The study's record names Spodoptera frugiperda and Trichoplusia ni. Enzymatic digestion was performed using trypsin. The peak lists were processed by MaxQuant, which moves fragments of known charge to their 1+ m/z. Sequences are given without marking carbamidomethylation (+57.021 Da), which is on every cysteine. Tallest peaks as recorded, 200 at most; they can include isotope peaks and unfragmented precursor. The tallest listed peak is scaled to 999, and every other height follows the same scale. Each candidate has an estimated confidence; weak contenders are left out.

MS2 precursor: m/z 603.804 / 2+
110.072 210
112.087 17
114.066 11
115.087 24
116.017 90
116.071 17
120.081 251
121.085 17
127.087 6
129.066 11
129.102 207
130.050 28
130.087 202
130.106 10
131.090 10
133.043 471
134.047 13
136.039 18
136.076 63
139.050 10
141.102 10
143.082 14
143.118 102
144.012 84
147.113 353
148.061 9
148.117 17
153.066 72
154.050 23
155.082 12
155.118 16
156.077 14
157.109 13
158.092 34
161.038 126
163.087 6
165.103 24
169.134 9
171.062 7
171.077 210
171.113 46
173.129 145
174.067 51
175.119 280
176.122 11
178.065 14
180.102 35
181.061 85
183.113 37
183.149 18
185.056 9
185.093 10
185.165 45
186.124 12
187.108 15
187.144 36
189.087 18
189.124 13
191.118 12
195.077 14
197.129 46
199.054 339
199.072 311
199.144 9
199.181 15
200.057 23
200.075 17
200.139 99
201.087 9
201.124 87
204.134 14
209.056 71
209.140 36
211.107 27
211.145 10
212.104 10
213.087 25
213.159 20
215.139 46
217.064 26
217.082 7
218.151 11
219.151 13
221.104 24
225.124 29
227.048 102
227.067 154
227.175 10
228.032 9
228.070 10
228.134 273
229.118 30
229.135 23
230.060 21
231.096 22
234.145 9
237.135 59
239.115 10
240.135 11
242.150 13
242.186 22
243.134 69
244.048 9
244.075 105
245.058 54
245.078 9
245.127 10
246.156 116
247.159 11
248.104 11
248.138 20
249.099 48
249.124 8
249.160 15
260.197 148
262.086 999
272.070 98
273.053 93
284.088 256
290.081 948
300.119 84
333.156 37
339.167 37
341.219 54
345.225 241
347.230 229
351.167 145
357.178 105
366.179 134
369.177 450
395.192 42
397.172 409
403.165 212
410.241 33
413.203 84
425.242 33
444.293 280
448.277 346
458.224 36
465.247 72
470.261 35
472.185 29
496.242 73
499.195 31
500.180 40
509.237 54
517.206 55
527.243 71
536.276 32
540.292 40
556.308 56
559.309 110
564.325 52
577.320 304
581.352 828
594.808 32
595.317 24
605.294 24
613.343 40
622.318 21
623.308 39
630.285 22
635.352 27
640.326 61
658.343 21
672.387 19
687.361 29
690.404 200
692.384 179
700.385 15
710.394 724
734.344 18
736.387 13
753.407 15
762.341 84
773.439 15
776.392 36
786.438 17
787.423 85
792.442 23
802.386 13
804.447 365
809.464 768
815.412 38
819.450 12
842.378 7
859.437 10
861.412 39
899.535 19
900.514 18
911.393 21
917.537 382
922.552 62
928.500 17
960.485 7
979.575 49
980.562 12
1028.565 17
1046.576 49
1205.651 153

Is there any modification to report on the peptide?
Negative.

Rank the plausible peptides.
CELNIETSIK
Probability correct: 0.99
Next best: none close

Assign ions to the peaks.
[(129.102, "y1-H2O"), (130.087, "y1-NH3"), (130.106, "y1-H2O 13C"), (131.090, "y1-NH3 13C"), (133.043, "a1"), (134.047, "a1 13C"), (147.113, "y1"), (148.117, "y1 13C"), (242.186, "y2-H2O"), (260.197, "y2"), (262.086, "a2"), (272.070, "b2-H2O"), (290.081, "b2"), (339.167, "internal ELN-H2O"), (341.219, "internal LNI"), (347.230, "y3"), (357.178, "internal ELN"), (403.165, "b3"), (448.277, "y4"), (458.224, "internal NIET"), (470.261, "internal ELNI"), (499.195, "b4-H2O"), (500.180, "b4-NH3"), (517.206, "b4"), (559.309, "y5-H2O"), (577.320, "y5"), (672.387, "y6-H2O"), (690.404, "y6"), (786.438, "y7-H2O"), (787.423, "y7-NH3"), (804.447, "y7"), (842.378, "b7-H2O"), (917.537, "y8"), (1028.565, "y9-H2O"), (1046.576, "y9")]

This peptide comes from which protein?
Vacuolar ATPase assembly protein VMA22 (LOC118278278, A0A9R0ERU3, Spodoptera frugiperda), residues 37 to 46; it is shared, with other genes numbering 1.

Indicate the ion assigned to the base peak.
The peak at m/z 262.086 comes from a2, that is, the first 2 residues (CE), charge 1+, minus CO.

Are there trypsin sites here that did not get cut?
There are none.